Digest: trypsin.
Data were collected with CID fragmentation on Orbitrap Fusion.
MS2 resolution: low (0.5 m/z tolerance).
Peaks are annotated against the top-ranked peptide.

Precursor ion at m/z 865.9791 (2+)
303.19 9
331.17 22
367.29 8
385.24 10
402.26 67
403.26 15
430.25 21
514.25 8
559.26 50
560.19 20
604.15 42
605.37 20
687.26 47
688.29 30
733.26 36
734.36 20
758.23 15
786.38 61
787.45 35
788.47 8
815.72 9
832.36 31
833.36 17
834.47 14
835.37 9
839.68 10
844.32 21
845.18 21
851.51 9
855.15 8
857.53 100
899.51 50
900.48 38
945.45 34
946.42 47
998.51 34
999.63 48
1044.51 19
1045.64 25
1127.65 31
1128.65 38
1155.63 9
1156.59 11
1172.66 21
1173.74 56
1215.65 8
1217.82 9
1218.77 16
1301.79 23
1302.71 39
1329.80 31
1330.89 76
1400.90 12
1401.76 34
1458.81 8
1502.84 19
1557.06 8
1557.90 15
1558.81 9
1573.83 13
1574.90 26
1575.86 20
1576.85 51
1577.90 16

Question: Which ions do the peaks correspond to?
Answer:
y5: 604.15
y6 +E: 733.26
y6++: 367.29
y7 +V: 832.36
y8 +L: 945.45
y9 +V: 1044.51
y10 +Q: 1172.66
b1 +[TMT6plex]-T: 331.17
b2 +V: 430.25
b3 +E: 559.26
b4 +Q: 687.26
b5 +V: 786.38
b6 +L: 899.51
b7 +V: 998.51
b8 +E: 1127.65
b10 +SD: 1329.80
y3-NH3: 385.24
y10-NH3: 1155.63
a1: 303.19
a2 or y3: 402.26
b3 13C: 560.19
y6 13C: 734.36
b5 13C: 787.45
y7 13C: 833.36

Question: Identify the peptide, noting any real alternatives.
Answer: [TMT6plex]-TVEQVLVESDQVR (prob. 99%)

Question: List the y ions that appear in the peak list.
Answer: y5, y6, y7, y8, y9 and y10.